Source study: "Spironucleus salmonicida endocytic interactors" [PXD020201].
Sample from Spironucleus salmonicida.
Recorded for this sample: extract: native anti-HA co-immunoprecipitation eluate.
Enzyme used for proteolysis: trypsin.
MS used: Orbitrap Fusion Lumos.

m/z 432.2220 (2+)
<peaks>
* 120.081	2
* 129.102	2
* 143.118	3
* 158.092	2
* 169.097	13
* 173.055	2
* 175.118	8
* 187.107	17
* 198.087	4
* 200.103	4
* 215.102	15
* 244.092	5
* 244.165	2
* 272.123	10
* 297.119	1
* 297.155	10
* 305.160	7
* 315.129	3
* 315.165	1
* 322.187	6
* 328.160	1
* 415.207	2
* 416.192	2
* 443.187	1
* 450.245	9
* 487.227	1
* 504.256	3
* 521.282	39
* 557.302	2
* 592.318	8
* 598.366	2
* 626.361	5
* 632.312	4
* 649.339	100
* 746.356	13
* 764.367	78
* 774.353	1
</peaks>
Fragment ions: 649.339 -> y6, 764.367 -> y7, 521.282 -> y4, 187.107 -> a2, 215.102 -> b2, 746.356 -> y7-H2O, 272.123 -> b3, 450.245 -> y3, 592.318 -> y5, 175.118 -> y1, 305.160 -> y2-NH3, 322.187 -> y2, 244.092 -> internal-DGA, 200.103 -> internal-AQ, 632.312 -> y6-NH3, 504.256 -> y4-NH3, 315.129 -> internal-DGAA, 173.055 -> internal-DG, 158.092 -> y1-NH3, 120.081 -> imm. F, 328.160 -> internal-GAAQ
Assignment: VDGAAQFR - very high
PTMs: none
Formula: C37H58N12O12
Error: -0.3 ppm
Intensity explained: 86%
Taxon: Spironucleus salmonicida
Neutral mass: 862.429 Da
Order taken from the database: none